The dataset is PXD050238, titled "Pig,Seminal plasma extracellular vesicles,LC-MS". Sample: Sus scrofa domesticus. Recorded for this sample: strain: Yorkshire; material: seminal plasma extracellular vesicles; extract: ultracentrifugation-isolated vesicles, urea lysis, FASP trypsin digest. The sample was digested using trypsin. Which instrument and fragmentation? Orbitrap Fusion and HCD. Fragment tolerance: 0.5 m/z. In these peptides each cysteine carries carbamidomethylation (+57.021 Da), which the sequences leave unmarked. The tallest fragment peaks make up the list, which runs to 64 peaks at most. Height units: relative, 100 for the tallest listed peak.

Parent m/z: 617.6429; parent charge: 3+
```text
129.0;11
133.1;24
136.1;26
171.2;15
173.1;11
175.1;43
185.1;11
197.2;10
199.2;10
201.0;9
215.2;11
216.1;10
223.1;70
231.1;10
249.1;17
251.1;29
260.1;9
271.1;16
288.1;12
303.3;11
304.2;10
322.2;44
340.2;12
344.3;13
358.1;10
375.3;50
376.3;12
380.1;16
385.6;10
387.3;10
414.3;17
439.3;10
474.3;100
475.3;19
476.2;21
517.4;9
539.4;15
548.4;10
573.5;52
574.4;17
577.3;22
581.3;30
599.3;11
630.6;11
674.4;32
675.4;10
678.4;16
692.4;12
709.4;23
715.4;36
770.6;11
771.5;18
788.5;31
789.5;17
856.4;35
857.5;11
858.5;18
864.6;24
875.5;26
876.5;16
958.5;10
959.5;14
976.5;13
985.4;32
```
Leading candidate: LYHSDVCTSNTVVSLR
Match probability: 99%
Could also be: none close
Chemical formula: C78H127N23O27S
Mass error: +4.1 ppm
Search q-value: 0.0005
Precursor neutral mass: 1849.907 Da
Order not fixed by the main ion series: L1-H3, D5-V6, C7-T8
Identified fragments: 136.1 [imm(Y)], 175.1 [y1], 249.1 [a2], 251.1 [b4^2], 288.1 [y2], 358.1 [b6^2 or y3-NH3], 375.3 [y3], 376.3 [y3 13C], 414.3 [b3], 474.3 [y4], 475.3 [y4 13C], 573.5 [y5], 574.4 [y5 13C], 674.4 [y6], 675.4 [y6 13C], 715.4 [b6], 788.5 [y7], 789.5 [y7 13C], 858.5 [y8-NH3], 875.5 [y8 or b7], 959.5 [y9-NH3], 976.5 [b8]